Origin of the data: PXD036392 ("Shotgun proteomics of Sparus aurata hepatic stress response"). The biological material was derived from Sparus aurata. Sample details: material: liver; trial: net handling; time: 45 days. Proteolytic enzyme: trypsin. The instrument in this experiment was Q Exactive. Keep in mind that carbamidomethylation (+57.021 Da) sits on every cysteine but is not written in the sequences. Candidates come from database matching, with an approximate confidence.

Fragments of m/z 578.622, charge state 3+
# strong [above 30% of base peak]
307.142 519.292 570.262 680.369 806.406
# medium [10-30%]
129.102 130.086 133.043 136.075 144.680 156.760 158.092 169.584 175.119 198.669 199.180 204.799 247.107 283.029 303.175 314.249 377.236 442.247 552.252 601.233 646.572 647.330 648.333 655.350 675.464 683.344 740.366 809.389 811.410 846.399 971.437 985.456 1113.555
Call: RPDNSLGSTGTEVLCK (99%)
Modifications: only the fixed ones; Elemental formula: C70H120N22O27S; Monoisotopic mass: 1732.8414 Da; Share of listed intensity explained: 47%; Bonds covered: 8 of 15; Protein's organism: Sparus aurata; Observed mass: 1732.844 Da; Residues the ladder does not order: R1-S5, S8-T9, V13-L14, C15-K16
Annotation: 129.102: y1-H2O | 130.086: y1-NH3 | 133.043: imm(C(cam)) | 307.142: y2 | 519.292: y4 | 552.252: b5-H2O | 570.262: b5 | 648.333: y5 | 655.350: a6 | 683.344: b6 | 740.366: b7 | 806.406: y7 | 809.389: b8-H2O | 985.456: b10